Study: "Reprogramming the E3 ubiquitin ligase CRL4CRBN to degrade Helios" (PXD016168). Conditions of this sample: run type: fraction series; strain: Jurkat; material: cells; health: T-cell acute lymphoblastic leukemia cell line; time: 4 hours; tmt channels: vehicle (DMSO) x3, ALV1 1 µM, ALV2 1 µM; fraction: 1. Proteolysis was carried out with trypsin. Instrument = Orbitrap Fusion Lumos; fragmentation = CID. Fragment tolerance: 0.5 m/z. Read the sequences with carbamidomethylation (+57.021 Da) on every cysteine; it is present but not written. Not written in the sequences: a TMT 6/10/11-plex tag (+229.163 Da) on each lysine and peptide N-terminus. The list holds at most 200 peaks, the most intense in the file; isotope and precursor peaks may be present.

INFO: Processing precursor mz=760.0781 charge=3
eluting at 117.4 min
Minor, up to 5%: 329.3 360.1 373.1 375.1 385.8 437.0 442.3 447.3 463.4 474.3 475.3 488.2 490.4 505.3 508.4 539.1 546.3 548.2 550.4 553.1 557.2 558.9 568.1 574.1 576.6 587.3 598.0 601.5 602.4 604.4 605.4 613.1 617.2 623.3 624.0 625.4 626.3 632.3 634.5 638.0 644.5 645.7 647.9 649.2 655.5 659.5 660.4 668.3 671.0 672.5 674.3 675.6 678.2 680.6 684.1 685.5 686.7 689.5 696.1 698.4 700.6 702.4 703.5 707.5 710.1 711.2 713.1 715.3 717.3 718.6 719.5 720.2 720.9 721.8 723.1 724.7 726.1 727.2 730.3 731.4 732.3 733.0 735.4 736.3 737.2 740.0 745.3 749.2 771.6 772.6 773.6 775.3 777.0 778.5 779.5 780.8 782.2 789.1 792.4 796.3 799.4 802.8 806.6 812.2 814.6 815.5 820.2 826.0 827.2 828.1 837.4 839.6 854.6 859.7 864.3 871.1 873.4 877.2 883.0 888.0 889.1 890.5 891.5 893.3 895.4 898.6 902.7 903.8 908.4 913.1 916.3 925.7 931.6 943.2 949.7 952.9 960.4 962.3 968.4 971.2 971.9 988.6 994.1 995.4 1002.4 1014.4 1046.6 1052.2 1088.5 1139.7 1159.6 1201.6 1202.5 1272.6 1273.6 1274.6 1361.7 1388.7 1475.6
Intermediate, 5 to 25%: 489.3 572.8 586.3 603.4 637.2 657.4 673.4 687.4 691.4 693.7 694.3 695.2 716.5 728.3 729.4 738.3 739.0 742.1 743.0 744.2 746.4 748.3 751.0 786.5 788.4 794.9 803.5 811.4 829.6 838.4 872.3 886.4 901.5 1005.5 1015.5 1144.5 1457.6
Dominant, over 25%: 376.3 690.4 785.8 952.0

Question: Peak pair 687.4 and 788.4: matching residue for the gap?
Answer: A difference of 101.0 is observed; it matches threonine (T), residue mass 101.0.

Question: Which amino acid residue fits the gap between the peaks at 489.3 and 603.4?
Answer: Measured gap 114.1 versus residue mass 114.0: a match to asparagine (N).

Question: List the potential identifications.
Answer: NEITTLNEEDSISNLK, very strong, 99%

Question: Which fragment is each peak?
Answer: 376.3 y1, 489.3 y2, 490.4 y2 M+1, 572.8 b8^2, 586.3 b3, 587.3 b3 M+1, 603.4 y3, 604.4 y3 M+1, 672.5 y4-H2O, 673.4 y4-NH3, 674.3 y4-NH3 M+1, 687.4 b4, 690.4 y4, 691.4 y4 M+1, 729.4 b11-H2O^2, 738.3 b11^2, 785.8 b12-H2O^2, 788.4 b5, 803.5 y5, 890.5 y6, 901.5 b6, 902.7 b6 M+1, 952.0 b15^2, 1005.5 y7, 1015.5 b7, 1144.5 b8, 1273.6 b9, 1274.6 b9 M+1, 1388.7 b10, 1457.6 b11-H2O

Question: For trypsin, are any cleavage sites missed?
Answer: Zero.

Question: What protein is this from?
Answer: Ninein (NIN, Q8N4C6), residues 1528 to 1543.